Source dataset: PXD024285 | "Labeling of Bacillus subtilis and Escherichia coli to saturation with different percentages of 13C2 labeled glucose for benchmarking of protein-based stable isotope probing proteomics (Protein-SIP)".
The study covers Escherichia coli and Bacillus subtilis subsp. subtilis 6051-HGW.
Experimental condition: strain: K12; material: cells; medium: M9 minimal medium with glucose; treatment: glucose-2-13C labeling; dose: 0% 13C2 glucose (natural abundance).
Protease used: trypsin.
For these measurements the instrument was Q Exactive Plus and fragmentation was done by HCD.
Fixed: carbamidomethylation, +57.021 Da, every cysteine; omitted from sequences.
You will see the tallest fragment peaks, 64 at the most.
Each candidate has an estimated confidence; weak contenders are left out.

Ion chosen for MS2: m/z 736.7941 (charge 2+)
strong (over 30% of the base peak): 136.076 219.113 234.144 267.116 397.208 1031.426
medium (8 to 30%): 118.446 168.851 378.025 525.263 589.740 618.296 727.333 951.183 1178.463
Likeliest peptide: YMM(ox)DNNYQYSK
Probability correct: 0.99
Explained intensity: 66%
Backbone bonds with an ion: 5 of 10
Protein match: ADP-L-glycero-D-manno-heptose-6-epimerase (hldD, P67911)
Position in protein: 88-98
Protein's organism: Escherichia coli
Neutral mass: 1471.574 Da
Order not shown by the fragments: Y1-M2, D4-Y7, S10-K11
Fragment annotation: 136.076 -> imm. Y | 234.144 -> y2 | 267.116 -> a2 | 397.208 -> y3 | 525.263 -> y4 | 589.740 -> y9++ | 1031.426 -> y8 | 1178.463 -> y9